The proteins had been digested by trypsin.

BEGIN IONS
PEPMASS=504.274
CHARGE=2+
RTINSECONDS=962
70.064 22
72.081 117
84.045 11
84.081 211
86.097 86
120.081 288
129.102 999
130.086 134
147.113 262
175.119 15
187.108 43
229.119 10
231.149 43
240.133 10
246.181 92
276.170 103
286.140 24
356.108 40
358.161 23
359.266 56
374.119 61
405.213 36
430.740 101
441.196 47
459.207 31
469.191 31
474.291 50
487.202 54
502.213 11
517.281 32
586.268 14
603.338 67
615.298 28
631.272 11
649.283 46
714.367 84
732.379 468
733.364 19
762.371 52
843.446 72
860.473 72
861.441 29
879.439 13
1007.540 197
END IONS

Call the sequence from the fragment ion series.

A neutral mass of 1006.533 Da follows from the precursor at m/z 504.274 with charge 2+.

Stepping through the y ions from the C-terminus, beginning from water plus a proton (19.018):
y1 147.113: +128.095 = K
y2 246.181: +99.068 = V
y3 359.266: +113.085 = L/I
y4 474.291: +115.025 = D
y5 603.338: +129.047 = E
y6 732.379: +129.041 = E
y7 860.473: +128.094 = K
Spacing between the final y ion and MH+: 147.07 = F

b ladder, read from the N-terminal end, beginning with a proton (1.007):
b2 276.170: +275.163 = possibly F + K (order not shown)
b3 405.213: +129.043 = E
b5 649.283: +244.070 = possibly D + E, or M(+15.99) + P (order not shown)
b6 762.371: +113.088 = L/I
b7 861.441: +99.070 = V
Difference between MH+ less water and the last b ion: 128.09 = K

Match: FKEEDIVK, calculated mass 1006.534 Da. Note that the steps do not separate L from I.

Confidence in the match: secure, 99%
Ion assignments: {"Imm-V": 72.081, "Imm-E-H2O": 84.045, "Imm-K-NH3": 84.081, "Imm-L/I": 86.097, "Imm-F": 120.081, "y1-H2O": 129.102, "y1-NH3": 130.086, "y1": 147.113, "DI internal": 229.119, "y2": 246.181, "b2": 276.170, "EED-H2O internal": 356.108, "EDI internal": 358.161, "y3": 359.266, "EED internal": 374.119, "b3": 405.213, "y7^2+": 430.740, "y4": 474.291, "EEDI internal": 487.202, "KEED internal": 502.213, "y5": 603.338, "b5-H2O": 631.272, "b5": 649.283, "y6-H2O": 714.367, "y6": 732.379, "b6": 762.371, "y7-NH3": 843.446, "y7": 860.473, "b7": 861.441, "precursor": 1007.540}